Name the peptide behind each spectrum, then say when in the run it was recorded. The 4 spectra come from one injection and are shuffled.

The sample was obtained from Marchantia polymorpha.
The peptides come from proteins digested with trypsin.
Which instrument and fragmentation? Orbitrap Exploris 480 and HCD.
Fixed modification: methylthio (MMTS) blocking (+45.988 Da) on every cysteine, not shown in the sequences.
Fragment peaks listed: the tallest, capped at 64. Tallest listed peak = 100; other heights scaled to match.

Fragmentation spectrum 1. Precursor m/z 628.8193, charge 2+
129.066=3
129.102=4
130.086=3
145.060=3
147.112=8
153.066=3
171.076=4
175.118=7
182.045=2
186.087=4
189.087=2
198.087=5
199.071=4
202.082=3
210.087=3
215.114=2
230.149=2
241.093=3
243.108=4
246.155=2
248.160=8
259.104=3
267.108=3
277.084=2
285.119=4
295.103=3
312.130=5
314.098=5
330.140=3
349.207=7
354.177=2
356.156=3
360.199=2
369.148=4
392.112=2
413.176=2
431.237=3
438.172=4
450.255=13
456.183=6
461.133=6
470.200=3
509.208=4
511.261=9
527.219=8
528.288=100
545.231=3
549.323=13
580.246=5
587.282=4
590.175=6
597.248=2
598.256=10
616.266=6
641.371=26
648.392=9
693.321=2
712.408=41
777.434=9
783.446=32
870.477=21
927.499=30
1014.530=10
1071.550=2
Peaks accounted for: y(1) (175.118) | y(2) (246.155) | y(3) (360.199) | y(4) (431.237) | y(5) (528.288) | y(6) (641.371) | y(7) (712.408) | y(8) (783.446) | y(9) (870.477) | y(10) (927.499) | y(11) (1014.530) | y(12) (1071.550) | b(2) (129.066) | b(3) (186.087) | b(4) (243.108) | b(5) (330.140) | b(8) (545.231) | b(9) (616.266) | y(5)-NH3 (511.261) | b(5)-H2O (312.130) | b(6)-H2O (369.148) | b(7)-H2O (456.183) | b(8)-H2O (527.219) | b(9)-H2O (598.256) | a(4) (215.114) | internal GS (145.060) | internal GGS (202.082) | internal GGGS (259.104) | internal PANA (354.177)
Match: AGGGSGSAAIPANAR 99%
Probably co-isolated: ESDM[Oxidation]EVVTTTK (2+, m/z 628.29): y(1) (147.112) | y(2) (248.160) | y(3) (349.207) | y(4) (450.255) | y(5) (549.323) | y(6) (648.392) | y(7) (777.434)
RT (min): 29.9

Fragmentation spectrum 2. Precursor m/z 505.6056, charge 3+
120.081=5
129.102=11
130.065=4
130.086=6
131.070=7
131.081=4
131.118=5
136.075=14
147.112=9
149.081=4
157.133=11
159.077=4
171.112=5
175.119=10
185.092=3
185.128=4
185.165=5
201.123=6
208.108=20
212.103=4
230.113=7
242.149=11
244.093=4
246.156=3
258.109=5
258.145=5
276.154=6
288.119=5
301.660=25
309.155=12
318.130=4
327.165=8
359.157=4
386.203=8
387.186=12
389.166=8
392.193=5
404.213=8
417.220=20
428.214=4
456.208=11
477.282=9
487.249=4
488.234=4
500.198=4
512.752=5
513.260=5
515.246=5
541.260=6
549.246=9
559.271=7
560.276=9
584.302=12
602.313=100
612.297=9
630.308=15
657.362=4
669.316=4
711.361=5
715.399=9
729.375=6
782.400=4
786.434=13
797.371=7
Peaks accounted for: y(1) (147.112) | y(2) (276.154) | y(3) (404.213) | y(5) (602.313) | y(5)²⁺ (301.660) | y(6) (715.399) | y(7) (786.434) | b(2) (242.149) | b(5) (559.271) | b(6) (630.308) | b(7) (729.375) | y(1)-H2O (129.102) | y(1)-NH3 (130.086) | y(2)-H2O (258.145) | y(3)-H2O (386.203) | y(3)-NH3 (387.186) | y(4)-H2O (487.249) | y(4)-NH3 (488.234) | y(5)-H2O (584.302) | b(5)-H2O (541.260) | b(6)-H2O (612.297) | b(7)-H2O (711.361) | b(8)-H2O (782.400) | internal AI-CO (157.133) | internal AV (171.112) | internal AI (185.128) | internal QT-H2O (212.103) | internal QT (230.113) | internal QE (258.109) | internal TDA (288.119) | internal PTQ-H2O (309.155) | internal TTD (318.130) | internal PTQ (327.165) | internal TQE (359.157) | internal TTDA (389.166) | internal PTQE (456.208)
Match: LQTTDAVAIPTQEK 99%
RT (min): 59.3

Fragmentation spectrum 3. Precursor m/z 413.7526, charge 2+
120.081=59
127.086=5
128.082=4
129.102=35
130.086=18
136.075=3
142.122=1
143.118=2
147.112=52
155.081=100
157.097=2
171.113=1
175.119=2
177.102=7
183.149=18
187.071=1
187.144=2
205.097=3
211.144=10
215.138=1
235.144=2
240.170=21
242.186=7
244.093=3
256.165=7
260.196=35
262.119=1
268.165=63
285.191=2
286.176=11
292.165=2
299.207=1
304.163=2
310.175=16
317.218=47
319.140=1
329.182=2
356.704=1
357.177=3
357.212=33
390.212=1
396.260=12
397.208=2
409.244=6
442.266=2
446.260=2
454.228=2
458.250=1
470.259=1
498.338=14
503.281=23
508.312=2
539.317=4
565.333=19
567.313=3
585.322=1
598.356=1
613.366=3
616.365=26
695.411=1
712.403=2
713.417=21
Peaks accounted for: y(1) (147.112) | y(2) (260.196) | y(3) (317.218) | y(4) (446.260) | y(5) (503.281) | y(6) (616.365) | y(7) (713.417) | y(7)²⁺ (357.212) | b(2) (211.144) | b(6) (567.313) | y(1)-H2O (129.102) | y(1)-NH3 (130.086) | y(2)-H2O (242.186) | y(3)-H2O (299.207) | y(6)-H2O (598.356) | y(7)-H2O (695.411) | a(2) (183.149) | a(6) (539.317) | internal GEG (244.093) | internal PLG (268.165) | internal LGEG (357.177) | internal PLGE (397.208) | internal PLGEG (454.228)
Match: LPLGEGLK 99%
Probably co-isolated: GGFGVVYK (2+, m/z 413.73): b(3) (262.119) | y(2) (310.175) | b(4) (319.140) | y(3) (409.244) | y(4) (508.312) | y(5) (565.333) | y(6) (712.403)
RT (min): 55.7

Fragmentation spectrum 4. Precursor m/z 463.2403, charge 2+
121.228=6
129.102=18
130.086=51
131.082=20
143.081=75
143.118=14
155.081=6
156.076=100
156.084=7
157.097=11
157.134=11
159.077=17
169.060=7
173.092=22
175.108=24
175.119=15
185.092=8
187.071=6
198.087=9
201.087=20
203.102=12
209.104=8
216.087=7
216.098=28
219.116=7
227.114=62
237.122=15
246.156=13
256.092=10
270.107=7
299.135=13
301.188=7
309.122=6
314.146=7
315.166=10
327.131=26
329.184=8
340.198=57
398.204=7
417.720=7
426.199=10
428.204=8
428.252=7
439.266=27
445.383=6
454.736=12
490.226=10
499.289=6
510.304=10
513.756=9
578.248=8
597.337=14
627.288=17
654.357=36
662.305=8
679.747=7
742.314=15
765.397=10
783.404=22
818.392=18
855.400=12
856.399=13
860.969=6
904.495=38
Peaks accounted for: y(1) (156.076) | y(2) (227.114) | y(3) (340.198) | y(4) (439.266) | y(5) (510.304) | y(6) (597.337) | y(7) (654.357) | y(8) (783.404) | b(2) (143.081) | y(2)-H2O (209.104) | internal GSA-H2O (198.087) | internal GSA (216.098) | internal GSAV (315.166)
Match: AAEGSAVLAH 99%
RT (min): 33.3